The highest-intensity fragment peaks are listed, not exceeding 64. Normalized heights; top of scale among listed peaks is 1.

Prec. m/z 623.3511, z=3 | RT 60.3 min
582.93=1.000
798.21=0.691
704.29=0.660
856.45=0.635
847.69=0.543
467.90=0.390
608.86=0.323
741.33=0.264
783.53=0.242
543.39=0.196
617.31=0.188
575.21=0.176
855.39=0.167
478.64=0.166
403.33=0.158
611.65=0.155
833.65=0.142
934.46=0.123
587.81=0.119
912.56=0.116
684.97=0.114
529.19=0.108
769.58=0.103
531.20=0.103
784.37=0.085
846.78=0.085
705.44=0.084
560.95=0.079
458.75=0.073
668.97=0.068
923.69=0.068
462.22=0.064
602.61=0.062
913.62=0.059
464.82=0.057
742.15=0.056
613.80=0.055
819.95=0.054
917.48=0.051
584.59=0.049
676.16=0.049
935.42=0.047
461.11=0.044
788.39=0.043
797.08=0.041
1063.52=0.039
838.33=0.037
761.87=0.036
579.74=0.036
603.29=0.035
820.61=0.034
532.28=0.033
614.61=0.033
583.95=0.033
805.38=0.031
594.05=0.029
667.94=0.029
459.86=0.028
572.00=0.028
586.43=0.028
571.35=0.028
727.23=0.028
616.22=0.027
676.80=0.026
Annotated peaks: y7 (783.53), y8(2+) +E(+21.98) (467.90), y9 +E (1063.52), y10(2+) +T (582.93), y13(2+) +MLE (769.58), b2 +(+229.16)-TM (462.22), b3 +L (575.21), b5 +ET (805.38), b5(2+) (403.33), b7(2+) +EE(+21.98) (543.39), b10(2+) +GIL (684.97), b11(2+) +L (741.33), b12(2+) +L (798.21), b13(2+) +V (847.69), b4 or y12(2+) (704.29), y8 or b6 (934.46), precursor-H2O(3+) (617.31), y7 M+1 (784.37)
Interpretation: (+229.16)-TMLETEEGILLLVR + a sodium ion in place of a proton (+21.982 Da) (site open)
Conf.: 0.90
Other contenders: none found
Precursor neutral mass: 1867.031 Da

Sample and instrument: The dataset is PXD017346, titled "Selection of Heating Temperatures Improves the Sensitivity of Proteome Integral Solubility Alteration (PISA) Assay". Species: Homo sapiens. Recorded for this sample: material: cell line lysate. The peptides result from digestion with trypsin. Mass spectrometer: Orbitrap Fusion. Fragmentation method: CID. MS2 resolution: low (0.5 m/z tolerance).